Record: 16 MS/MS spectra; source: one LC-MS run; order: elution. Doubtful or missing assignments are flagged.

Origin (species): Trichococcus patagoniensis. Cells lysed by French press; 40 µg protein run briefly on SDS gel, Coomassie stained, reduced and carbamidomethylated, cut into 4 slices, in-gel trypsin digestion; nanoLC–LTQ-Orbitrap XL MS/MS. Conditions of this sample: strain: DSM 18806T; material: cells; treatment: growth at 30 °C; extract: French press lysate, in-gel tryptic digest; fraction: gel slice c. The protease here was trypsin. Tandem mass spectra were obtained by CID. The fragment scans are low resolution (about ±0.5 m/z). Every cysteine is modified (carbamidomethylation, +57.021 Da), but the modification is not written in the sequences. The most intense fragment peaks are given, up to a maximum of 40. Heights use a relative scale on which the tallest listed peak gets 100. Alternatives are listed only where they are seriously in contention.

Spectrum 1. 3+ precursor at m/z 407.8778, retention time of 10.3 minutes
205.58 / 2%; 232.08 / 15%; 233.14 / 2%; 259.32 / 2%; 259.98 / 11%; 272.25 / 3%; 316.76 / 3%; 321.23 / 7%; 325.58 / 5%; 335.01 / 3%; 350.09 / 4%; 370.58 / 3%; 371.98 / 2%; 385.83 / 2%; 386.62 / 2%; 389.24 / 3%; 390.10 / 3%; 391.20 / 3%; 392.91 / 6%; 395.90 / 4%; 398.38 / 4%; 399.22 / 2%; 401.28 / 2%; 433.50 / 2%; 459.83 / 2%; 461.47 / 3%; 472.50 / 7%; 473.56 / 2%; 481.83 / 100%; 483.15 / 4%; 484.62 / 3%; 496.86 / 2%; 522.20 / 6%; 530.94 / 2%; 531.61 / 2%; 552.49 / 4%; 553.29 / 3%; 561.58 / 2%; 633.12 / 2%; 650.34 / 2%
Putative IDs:
* CVPTQNHPIR: doubtful, 35%
Labelled peaks: 232.08 [a2] | 259.98 [b2] | 481.83 [y8²⁺]

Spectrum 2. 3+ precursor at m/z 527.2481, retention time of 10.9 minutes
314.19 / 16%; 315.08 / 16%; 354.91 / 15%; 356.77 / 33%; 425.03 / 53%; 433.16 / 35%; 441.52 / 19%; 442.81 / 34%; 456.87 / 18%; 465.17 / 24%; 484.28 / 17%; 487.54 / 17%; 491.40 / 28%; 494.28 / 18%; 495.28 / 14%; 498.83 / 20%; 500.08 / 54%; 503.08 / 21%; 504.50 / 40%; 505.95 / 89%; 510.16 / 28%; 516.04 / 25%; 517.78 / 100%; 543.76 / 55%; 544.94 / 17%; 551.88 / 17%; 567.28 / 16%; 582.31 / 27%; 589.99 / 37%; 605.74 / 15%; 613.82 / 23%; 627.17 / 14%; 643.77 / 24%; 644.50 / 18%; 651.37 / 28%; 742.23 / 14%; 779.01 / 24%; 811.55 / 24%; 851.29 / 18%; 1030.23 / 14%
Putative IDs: not identified

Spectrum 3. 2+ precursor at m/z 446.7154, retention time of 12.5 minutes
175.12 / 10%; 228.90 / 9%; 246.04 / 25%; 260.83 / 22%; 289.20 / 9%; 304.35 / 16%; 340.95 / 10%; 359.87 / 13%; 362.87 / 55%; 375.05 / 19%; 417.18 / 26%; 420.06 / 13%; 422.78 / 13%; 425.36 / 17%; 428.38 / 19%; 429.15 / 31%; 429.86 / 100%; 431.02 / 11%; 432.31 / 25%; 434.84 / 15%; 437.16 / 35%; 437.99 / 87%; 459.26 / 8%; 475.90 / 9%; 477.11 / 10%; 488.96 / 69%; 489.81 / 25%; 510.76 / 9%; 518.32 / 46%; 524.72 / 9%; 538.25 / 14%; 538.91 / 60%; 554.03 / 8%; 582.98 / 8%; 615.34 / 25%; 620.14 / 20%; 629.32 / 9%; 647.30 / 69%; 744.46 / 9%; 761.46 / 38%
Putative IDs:
* MNETIER: fairly confident, 95%
PTMs: none | Protein: FMN reductase (NADPH) (C8U37_1156, A0A2T5IGL7) | Protein's organism: Trichococcus patagoniensis
Labelled peaks: 175.12 [y1] | 228.90 [b2-NH3] | 246.04 [b2] | 304.35 [y2] | 375.05 [b3] | 417.18 [y3] | 437.99 [parent-H2O²⁺] | 518.32 [y4] | 629.32 [y5-H2O] | 647.30 [y5] | 761.46 [y6]

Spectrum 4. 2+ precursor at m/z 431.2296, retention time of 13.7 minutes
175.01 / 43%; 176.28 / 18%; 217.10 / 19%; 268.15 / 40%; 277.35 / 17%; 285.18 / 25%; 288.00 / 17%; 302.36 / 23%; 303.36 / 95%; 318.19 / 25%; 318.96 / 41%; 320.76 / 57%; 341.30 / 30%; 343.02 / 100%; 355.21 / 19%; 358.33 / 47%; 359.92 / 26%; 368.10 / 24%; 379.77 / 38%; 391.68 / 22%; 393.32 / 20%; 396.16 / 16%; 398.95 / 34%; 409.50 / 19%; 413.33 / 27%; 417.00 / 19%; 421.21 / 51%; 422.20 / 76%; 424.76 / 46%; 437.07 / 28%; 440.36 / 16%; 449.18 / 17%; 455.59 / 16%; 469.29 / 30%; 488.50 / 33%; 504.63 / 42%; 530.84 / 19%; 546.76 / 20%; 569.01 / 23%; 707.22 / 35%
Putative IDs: no peptide assigned

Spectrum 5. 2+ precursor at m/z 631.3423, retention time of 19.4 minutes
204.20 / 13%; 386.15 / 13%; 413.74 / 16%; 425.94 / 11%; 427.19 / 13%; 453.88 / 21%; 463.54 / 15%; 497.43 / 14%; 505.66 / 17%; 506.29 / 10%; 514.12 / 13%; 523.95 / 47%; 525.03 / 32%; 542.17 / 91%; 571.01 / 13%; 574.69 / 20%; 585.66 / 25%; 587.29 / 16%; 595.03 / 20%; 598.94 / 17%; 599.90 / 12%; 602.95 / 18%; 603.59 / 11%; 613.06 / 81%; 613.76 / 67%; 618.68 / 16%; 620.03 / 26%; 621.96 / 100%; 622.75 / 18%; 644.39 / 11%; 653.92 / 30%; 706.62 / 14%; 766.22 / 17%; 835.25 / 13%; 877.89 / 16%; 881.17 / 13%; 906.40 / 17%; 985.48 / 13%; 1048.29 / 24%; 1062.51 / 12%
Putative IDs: unassigned

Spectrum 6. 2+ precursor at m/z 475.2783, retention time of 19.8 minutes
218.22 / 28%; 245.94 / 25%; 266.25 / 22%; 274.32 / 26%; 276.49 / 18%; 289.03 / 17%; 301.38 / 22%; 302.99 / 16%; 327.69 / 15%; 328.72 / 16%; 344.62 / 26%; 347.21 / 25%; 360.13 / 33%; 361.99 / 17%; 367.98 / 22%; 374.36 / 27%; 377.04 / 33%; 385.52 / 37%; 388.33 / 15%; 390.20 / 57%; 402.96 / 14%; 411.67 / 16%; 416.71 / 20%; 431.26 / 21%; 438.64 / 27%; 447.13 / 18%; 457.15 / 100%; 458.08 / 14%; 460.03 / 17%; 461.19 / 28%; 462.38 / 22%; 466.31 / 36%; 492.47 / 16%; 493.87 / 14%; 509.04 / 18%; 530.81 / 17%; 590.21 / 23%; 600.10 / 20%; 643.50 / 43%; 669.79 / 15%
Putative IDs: not identified

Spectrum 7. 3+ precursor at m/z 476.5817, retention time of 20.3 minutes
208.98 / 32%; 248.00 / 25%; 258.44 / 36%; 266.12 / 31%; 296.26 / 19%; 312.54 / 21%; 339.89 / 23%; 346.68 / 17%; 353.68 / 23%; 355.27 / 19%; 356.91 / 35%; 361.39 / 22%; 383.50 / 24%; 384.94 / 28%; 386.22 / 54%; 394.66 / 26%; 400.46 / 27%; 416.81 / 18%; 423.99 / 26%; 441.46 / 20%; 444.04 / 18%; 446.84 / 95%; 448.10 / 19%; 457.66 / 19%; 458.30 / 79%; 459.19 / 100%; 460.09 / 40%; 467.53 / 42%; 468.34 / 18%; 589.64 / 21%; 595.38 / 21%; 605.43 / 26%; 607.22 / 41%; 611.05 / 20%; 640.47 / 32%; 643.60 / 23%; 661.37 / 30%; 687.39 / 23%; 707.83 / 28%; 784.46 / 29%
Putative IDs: no confident match

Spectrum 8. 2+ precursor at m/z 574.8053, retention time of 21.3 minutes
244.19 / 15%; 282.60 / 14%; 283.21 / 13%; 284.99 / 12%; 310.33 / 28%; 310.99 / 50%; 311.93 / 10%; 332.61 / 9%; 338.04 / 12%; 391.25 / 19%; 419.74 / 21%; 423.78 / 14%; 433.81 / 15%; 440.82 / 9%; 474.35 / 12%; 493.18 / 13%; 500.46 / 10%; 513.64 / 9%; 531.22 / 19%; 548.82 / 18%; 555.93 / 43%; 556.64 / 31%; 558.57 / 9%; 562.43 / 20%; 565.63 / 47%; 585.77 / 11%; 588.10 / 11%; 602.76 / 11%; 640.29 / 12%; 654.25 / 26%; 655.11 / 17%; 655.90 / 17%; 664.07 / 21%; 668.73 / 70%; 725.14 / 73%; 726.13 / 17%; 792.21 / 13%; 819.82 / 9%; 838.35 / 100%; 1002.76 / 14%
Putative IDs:
* YFIAYSKEK: fairly confident, 85%
PTMs: none | Protein: LysR family transcriptional regulator (C8U37_12821, A0A2T5I9I6) | Protein's organism: Trichococcus patagoniensis
Labelled peaks: 283.21 [a2] | 310.99 [b2] | 419.74 [y7²⁺] | 565.63 [parent-H2O²⁺] | 640.29 [b5-H2O] | 654.25 [y5] | 725.14 [y6] | 726.13 [y6 iso1] | 838.35 [y7]

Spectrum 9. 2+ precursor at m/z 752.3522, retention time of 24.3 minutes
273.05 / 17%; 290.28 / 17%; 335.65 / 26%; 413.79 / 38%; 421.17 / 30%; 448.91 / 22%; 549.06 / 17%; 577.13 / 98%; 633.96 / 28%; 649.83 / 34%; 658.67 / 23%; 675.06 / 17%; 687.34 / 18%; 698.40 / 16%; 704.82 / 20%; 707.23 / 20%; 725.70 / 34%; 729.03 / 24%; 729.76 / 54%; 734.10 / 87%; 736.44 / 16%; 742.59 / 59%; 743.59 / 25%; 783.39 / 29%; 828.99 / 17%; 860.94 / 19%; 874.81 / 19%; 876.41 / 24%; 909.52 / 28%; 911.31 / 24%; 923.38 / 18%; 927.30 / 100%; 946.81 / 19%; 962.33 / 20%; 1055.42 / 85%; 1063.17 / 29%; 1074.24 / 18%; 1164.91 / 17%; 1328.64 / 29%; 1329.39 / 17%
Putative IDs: unassigned

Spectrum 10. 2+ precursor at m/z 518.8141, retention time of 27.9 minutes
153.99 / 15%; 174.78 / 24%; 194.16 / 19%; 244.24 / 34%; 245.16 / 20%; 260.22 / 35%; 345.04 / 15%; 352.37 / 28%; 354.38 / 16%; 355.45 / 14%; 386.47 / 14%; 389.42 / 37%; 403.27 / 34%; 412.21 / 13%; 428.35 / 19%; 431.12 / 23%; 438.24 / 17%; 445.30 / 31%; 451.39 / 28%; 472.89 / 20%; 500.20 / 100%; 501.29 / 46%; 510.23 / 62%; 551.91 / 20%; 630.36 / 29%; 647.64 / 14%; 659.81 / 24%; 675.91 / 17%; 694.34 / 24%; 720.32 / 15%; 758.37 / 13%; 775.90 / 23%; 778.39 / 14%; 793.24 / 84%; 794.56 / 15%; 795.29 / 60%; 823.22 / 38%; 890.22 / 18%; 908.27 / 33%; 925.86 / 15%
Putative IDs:
* KLQFIYPK: leaning, 65%
Labelled peaks: 244.24 [y2] | 500.20 [b4-NH3] | 501.29 [b4-NH3 iso1] | 630.36 [b5] | 793.24 [b6] | 795.29 [y6] | 890.22 [b7] | 908.27 [y7]

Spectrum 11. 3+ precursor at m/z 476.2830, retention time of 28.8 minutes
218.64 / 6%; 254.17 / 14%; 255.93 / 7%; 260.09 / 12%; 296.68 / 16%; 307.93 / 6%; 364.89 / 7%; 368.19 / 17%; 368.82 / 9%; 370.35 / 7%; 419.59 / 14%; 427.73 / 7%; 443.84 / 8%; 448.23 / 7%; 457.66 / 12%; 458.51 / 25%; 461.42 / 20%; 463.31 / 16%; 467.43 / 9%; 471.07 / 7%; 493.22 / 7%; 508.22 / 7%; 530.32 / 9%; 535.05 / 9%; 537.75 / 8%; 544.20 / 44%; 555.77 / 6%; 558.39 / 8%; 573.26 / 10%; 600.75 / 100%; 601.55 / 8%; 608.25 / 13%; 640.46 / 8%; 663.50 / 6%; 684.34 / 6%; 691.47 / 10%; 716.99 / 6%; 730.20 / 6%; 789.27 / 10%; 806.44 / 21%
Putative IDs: none found

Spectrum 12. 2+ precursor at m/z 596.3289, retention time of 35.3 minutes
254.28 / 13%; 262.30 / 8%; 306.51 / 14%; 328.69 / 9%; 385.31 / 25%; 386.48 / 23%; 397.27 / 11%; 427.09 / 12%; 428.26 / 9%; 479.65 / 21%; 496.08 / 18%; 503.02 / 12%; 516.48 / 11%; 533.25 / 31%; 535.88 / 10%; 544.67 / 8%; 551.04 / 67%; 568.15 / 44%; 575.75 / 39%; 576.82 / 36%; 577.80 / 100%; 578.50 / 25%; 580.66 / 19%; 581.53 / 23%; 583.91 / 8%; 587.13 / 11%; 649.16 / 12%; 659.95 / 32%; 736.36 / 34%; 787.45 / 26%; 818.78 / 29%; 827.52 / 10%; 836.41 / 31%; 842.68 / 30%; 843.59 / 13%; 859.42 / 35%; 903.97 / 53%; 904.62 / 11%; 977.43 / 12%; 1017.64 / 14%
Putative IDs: no peptide assigned

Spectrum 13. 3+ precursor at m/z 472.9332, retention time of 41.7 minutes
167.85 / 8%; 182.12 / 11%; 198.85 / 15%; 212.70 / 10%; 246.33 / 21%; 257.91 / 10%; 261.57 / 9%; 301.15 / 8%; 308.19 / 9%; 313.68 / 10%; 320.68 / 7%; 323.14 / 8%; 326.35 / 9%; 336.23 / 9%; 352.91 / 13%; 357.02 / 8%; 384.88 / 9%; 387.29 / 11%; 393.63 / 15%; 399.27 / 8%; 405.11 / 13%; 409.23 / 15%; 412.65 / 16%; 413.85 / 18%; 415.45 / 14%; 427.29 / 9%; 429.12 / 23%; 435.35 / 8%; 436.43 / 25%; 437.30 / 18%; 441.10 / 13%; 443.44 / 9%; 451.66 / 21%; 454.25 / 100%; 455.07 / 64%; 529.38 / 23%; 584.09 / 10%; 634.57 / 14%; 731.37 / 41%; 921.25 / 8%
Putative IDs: unidentified

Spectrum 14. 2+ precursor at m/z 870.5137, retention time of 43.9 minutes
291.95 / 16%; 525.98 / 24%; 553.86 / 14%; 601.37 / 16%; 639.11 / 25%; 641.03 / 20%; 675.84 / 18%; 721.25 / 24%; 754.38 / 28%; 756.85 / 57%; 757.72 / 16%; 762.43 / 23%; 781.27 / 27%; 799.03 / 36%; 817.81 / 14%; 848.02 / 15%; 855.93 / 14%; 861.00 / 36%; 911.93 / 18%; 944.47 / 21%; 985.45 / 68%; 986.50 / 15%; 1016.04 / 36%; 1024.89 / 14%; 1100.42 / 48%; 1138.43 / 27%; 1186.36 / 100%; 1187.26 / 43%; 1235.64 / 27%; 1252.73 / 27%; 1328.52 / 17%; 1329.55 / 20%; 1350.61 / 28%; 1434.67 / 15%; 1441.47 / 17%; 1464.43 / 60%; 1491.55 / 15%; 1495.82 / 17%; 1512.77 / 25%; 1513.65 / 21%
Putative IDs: unidentified

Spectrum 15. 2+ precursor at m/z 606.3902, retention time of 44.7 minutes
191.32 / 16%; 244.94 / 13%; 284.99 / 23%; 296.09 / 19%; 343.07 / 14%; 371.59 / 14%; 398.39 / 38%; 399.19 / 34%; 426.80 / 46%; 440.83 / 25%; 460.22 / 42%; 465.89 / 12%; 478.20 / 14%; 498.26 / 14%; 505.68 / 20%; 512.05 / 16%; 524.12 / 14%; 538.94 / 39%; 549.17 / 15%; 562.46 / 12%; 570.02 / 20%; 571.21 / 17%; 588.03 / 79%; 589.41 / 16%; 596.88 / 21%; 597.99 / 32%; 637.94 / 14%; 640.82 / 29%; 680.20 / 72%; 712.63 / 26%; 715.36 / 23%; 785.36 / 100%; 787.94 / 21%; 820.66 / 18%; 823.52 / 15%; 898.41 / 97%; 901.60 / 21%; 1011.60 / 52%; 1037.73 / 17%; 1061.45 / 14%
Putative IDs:
* SIIIPVSLTLR: fairly confident, 95%
PTMs: none | Protein: LacI family transcriptional regulator (C8U37_11643, A0A2T5IFX1) | Protein's organism: Trichococcus patagoniensis
Labelled peaks: 296.09 [b3-H2O] | 440.83 [y8-H2O²⁺] | 524.12 [b5] | 589.41 [y5] | 785.36 [y7] | 823.52 [b8] | 898.41 [y8] | 1011.60 [y9] | 1037.73 [b10]

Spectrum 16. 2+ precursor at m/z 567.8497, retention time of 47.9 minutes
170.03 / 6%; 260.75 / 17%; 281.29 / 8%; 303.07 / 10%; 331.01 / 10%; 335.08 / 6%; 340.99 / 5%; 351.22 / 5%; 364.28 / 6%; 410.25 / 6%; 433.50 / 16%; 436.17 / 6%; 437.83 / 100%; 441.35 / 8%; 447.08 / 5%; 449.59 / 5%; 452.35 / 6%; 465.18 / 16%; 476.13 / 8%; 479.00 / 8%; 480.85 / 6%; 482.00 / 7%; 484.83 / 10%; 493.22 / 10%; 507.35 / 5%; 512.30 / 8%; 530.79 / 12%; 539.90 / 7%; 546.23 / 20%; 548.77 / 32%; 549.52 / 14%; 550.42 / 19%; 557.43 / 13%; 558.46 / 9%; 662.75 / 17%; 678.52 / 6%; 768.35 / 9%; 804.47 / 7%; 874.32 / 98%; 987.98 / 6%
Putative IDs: no peptide assigned